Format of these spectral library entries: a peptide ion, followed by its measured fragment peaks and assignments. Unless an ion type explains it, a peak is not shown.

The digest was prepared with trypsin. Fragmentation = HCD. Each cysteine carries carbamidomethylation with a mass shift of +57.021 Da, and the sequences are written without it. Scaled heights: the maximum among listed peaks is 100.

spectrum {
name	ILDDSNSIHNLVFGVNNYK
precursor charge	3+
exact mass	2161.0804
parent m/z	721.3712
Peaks
#1 199.181; 100 a2
#2 227.176; 30 b2
#3 310.178; 13 y2
#4 342.203; 7 b3
#5 424.220; 11 y3
#6 538.263; 19 y4
#7 555.262; 7 b10²⁺
#8 652.842; 12 y11²⁺
#9 677.335; 10 y6-NH3
#10 694.352; 27 y6
#11 841.422; 42 y7
#12 910.942; 22 y16²⁺
#13 940.488; 15 y8
#14 959.944; 14 y17-NH3²⁺
#15 968.472; 35 y17²⁺
#16 1025.010; 16 y18²⁺
#17 1053.568; 12 y9
#18 1109.529; 7 b10
#19 1167.620; 22 y10
#20 1304.680; 32 y11
}
Estimated probability: 99%

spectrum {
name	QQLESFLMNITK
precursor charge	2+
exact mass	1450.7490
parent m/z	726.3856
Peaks
#1 239.116; 31 b2-H2O
#2 240.099; 100 b2-NH3
#3 248.161; 75 y2
#4 257.125; 47 b2
#5 352.202; 26 b3-H2O
#6 353.181; 50 b3-NH3
#7 359.173; 27 int(LMN)
#8 475.289; 48 y4
#9 481.243; 26 b4-H2O
#10 606.321; 56 y5
#11 717.365; 38 precursor-H2O²⁺
#12 717.879; 43 precursor-NH3²⁺
#13 718.386; 43 precursor-NH3²⁺ iso1
#14 719.419; 35 y6
#15 828.420; 22 b7-H2O
#16 866.478; 31 y7
#17 953.514; 85 y8
#18 959.450; 29 b8-H2O
#19 977.483; 50 b8
#20 1073.507; 38 b9-H2O
#21 1082.553; 60 y9
#22 1195.636; 53 y10
}
Estimated probability: 99%